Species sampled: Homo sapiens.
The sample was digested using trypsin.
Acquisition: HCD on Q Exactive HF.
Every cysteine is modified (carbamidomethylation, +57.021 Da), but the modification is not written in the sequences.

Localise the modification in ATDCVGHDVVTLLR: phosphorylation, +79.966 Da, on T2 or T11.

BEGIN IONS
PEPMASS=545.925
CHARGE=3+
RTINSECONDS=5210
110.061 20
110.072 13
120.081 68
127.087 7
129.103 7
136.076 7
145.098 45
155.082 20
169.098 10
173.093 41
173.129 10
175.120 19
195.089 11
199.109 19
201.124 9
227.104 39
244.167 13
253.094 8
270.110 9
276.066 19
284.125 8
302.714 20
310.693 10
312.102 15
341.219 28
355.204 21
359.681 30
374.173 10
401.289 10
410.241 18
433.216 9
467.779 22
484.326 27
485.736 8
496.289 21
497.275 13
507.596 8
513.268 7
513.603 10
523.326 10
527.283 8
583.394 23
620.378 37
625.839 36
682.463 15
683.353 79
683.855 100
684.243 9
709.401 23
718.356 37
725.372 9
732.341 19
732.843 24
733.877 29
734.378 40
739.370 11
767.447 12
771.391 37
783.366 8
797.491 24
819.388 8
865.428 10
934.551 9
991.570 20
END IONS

So it is T11: ATDCVGHDVVT(ph)LLR. T11, not T2, is consistent with b2 at 173.093 and y12^2+ at 732.341.

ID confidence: near certain, 99%
Labelled peaks:
683.855: y12-H3PO4^2+ isotope
683.353: y12-H3PO4^2+
145.098: a2
173.093: b2
734.378: y13-H3PO4^2+ isotope
625.839: y11-H3PO4^2+
733.877: y13-H3PO4^2+
484.326: y4-H3PO4
732.843: y12^2+ isotope
797.491: y7-H3PO4
583.394: y5-H3PO4
467.779: y8-H3PO4^2+
496.289: y9-H3PO4^2+
991.570: y9-H3PO4
155.082: b2-H2O
732.341: y12^2+
175.120: y1
682.463: y6-H3PO4
110.072: imm. H
513.603: precursor-H3PO4^3+ isotope
401.289: y3
934.551: y8-H3PO4
270.110: b3-H2O
513.268: precursor-H3PO4^3+